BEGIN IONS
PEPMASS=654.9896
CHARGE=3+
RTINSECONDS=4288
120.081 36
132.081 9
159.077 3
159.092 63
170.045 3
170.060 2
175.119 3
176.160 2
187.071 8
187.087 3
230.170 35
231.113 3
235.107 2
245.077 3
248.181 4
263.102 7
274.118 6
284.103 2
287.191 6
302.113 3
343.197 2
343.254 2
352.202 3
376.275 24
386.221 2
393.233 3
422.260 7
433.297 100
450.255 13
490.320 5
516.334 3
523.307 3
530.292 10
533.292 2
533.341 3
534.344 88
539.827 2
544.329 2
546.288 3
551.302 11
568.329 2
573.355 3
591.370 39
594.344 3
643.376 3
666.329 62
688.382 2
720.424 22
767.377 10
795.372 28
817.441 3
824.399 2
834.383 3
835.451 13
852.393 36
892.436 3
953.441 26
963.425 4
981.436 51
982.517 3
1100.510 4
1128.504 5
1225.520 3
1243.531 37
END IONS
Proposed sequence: (+229.16)-GYTDEGEFDWTGK(+229.16)
Certainty: firm
Modifications: a TMT 6/10/11-plex tag on the N-terminus and a TMT 6/10/11-plex tag on K13 | Formula: C83[13C]8H129N17[15N]2O29 | Monoisotopic mass: 1961.9413 Da | Precursor mass error: +2.9 ppm | Backbone bonds with an ion: 12 of 12 | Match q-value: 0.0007 | Precursor neutral mass: 1961.947 Da
Peak identities:
120.08 imm(F)
159.08 internal-TG
159.09 imm(W)
187.07 internal-EG
230.17 tag ion
235.11 internal-FD-CO
245.08 internal-DE
263.10 internal-FD
274.12 internal-DW-CO
287.19 b(1)
302.11 internal-DW
352.20 y(4)-NH3(2+)
376.28 y(1)
422.26 a(2)
433.30 y(2)
450.26 b(2)
516.33 y(3)-H2O
523.31 a(3)
533.29 b(3)-H2O
534.34 y(3)
551.30 b(3)
666.33 b(4)
720.42 y(4)
767.38 a(5)
795.37 b(5)
817.44 y(5)-H2O
824.40 a(6)
834.38 b(6)-H2O
835.45 y(5)
852.39 b(6)
953.44 a(7)
963.43 b(7)-H2O
981.44 b(7)
982.52 y(6)
1100.51 a(8)
1128.50 b(8)
1225.52 b(9)-H2O
1243.53 b(9)

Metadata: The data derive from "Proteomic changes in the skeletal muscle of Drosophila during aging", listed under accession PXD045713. Organism of origin: Drosophila melanogaster. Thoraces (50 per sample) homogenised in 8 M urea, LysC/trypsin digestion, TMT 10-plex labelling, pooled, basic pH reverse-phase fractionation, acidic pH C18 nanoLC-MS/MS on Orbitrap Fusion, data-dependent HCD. Conditions of this sample: run type: fraction series; strain: w1118; material: thorax (skeletal muscle), male; mixed conditions: age 1 week and 8 weeks; fraction: 8. The protease here was trypsin. The peptide ions were fragmented by HCD; the mass spectrometer was Orbitrap Fusion.